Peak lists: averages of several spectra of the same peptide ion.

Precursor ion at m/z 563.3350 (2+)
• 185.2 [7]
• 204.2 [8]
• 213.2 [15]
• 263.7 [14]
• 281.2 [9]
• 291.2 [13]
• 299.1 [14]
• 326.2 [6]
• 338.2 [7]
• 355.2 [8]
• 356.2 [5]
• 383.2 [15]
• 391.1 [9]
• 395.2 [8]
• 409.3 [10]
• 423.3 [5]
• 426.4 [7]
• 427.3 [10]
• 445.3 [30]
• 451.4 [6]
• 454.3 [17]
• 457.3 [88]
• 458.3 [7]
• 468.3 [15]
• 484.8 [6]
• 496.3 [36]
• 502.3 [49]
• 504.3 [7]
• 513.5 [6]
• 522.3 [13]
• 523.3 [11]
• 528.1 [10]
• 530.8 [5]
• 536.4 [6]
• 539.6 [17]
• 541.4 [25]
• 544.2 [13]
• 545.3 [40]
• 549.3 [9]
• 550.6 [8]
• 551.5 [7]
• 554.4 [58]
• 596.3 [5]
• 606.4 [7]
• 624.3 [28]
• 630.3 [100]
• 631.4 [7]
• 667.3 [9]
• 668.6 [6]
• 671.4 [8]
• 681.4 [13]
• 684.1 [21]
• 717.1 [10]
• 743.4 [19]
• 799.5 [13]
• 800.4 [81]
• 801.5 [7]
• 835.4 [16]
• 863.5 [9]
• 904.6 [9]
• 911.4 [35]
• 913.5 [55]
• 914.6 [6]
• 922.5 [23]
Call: VLIGLAGGPGSGK - high, 99%
Modifications: none
Formula: C50H88N14O15
Monoisotopic mass: 1124.6554 Da
Taxon: Schizosaccharomyces pombe
Fragment matches:
a2 185.2
y2 204.2
b2 213.2
y3 291.2
b3 326.2
a4 355.2
b4 383.2
y5 445.3
y11^2 457.3
a5 468.3
b5 496.3
y6 502.3
b6-18 549.3
prec-18^2 554.4
a7 596.3
b7-18 606.4
b7 624.3
y8 630.3
y8 13C 631.4
b8 681.4
y9 743.4
y10 800.4
y10 13C 801.5
b10 835.4
b11-18 904.6
y11 913.5
y11 13C 914.6
b11 922.5

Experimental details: The specimen is from Schizosaccharomyces pombe. Fragmentation used: CID. Fragment tolerance: 0.5 m/z.